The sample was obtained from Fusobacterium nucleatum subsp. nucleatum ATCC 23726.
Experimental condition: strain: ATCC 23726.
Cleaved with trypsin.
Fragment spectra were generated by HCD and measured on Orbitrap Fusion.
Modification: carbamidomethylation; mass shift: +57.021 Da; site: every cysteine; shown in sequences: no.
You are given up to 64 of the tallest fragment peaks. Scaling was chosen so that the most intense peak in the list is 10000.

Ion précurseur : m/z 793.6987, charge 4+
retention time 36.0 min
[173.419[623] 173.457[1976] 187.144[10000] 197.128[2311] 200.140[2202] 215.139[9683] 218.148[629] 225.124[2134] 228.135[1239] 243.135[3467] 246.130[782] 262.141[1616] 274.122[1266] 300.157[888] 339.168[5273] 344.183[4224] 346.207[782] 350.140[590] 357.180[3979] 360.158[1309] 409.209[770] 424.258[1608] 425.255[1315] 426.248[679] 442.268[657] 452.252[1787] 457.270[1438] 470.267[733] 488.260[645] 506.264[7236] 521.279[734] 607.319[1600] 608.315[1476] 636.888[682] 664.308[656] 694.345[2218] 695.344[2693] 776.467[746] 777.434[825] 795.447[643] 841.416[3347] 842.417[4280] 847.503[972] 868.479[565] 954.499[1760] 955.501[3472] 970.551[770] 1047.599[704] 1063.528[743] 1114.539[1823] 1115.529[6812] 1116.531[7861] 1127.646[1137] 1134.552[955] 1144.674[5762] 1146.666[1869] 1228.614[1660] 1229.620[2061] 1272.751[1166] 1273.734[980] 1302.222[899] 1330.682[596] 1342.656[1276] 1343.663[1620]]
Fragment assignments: y2 218.148, y3 346.207, y7 776.467, y8 847.503, y8 2+ 424.258, y10 1047.599, y11 1144.674, y12 1272.751, y12 2+ 636.888, b2 215.139, b3 344.183, b4 457.270, y2-H2O 200.140, y4-NH3 442.268, y11-NH3 1127.646, b2-H2O 197.128, a2 187.144, int IGE 300.157
Interpretation: TIEIIGEYSNILKDNPVKPSLAGLFIQAK - highly likely, 90%
Mods: none; Calculated mass: 3170.7591 Da; Matched intensity: 33%; Bonds covered: 10 of 28
Likely interfering peptide: ELNICLFSTPFDK, 2+, precursor 792.39. Ions: b2 243.135, y2 262.141, b3 357.180, y3 409.209, y4 506.264, y6 694.345, y8 954.499